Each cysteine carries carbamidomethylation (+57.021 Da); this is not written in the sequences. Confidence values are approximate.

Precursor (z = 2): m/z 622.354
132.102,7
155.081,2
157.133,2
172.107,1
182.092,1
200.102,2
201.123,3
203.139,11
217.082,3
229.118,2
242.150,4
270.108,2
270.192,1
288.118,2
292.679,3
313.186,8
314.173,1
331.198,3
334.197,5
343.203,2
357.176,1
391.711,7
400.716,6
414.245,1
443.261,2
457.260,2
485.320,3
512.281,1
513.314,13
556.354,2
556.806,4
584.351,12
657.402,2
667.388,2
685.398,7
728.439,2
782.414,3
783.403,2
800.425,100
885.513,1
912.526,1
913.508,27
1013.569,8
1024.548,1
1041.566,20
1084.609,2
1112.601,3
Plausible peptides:
1) RISGVATDIQAL (confidence 0.99)
Modified residues: none; Elemental formula: C53H94N16O18; Monoisotopic mass: 1242.6932 Da; Backbone bonds with an ion: 9 of 11; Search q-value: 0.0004; Protein: Active breakpoint cluster region-related protein (ABR, Q12979); Position in protein: 683-694; Protein's organism: Homo sapiens; Neutral mass: 1242.693 Da; Order taken from the database: R1-I2, S3-G4
Explained peaks: 132.102 = y_1, 172.107 = internal-QA-CO, 200.102 = internal-QA, 201.123 = internal-IS, 203.139 = y_2, 217.082 = internal-TD, 229.118 = internal-DI, 242.150 = internal-IQ, 270.108 = internal-ATD-H2O, 270.192 = b_2, 288.118 = internal-ATD, 292.679 = b_6²⁺, 313.186 = y_3-H2O, 314.173 = y_3-NH3, 331.198 = y_3, 334.197 = b_7-H2O²⁺, 343.203 = b_7²⁺, 357.176 = internal-DIQ, 391.711 = b_8-H2O²⁺, 400.716 = b_8²⁺, 414.245 = b_4, 457.260 = b_9²⁺, 485.320 = a_5, 512.281 = b_10-H2O²⁺, 513.314 = b_5, 556.354 = a_6, 556.806 = b_11²⁺, 584.351 = b_6, 657.402 = a_7, 667.388 = b_7-H2O, 685.398 = b_7, 782.414 = b_8-H2O, 783.403 = b_8-NH3, 800.425 = b_8, 885.513 = a_9, 913.508 = b_9, 1013.569 = a_10, 1024.548 = b_10-NH3, 1041.566 = b_10, 1084.609 = a_11, 1112.601 = b_11

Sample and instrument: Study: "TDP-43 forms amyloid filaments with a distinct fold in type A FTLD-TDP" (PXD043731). Biological source: Homo sapiens. The study determines cryo-EM structures of assembled TDP-43 filaments from prefrontal cortex of individuals with type A FTLD-TDP. Mass spectrometry of the sarkosyl-insoluble, pronase-treated filament fraction was used to identify post-translational modifications of assembled TDP-43. The two runs are STAGE-tip fractions of chymotryptic digests; there is no control group. Proteolytic enzyme: chymotrypsin. MS instrument: Orbitrap Eclipse | fragmentation: HCD.